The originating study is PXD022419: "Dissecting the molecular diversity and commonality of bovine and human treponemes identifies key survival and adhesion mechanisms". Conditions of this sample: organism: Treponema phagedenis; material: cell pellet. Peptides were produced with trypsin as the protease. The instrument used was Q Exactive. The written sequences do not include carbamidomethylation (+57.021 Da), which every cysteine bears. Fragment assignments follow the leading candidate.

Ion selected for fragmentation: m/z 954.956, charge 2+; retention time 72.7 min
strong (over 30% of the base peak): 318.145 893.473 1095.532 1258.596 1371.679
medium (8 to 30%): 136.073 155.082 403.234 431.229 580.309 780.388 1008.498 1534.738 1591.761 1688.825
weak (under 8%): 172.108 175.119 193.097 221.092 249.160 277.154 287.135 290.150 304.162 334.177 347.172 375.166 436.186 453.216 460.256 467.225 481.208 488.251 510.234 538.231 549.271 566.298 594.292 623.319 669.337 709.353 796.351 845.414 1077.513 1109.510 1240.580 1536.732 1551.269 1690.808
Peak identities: y1 at 175.119, y2 at 304.162, y3 at 467.225, y4 at 580.309, y5 at 709.353, y6 at 780.388, y7 at 893.473, y8 at 1008.498, y9 at 1095.532, y10 at 1258.596, y11 at 1371.679, y12 at 1534.738, y13 at 1591.761, y14 at 1688.825, b2 at 221.092, b3 at 318.145, b4 at 375.166, b5 at 538.231, y2-NH3 at 287.135, y9-H2O at 1077.513, y10-H2O at 1240.580, a2 at 193.097, a3 at 290.150, a4 at 347.172, a5 at 510.234, internal-PG at 155.082, internal-YL-CO at 249.160, internal-YL at 277.154, internal-GYL at 334.177, internal-PGYL at 431.229, internal-YPGY at 481.208, internal-PGYLY at 594.292
Peptide: GYPGYLYSDLAELYER, firm, 99%
Modified residues: none; Cleavages seen: 14 of 15; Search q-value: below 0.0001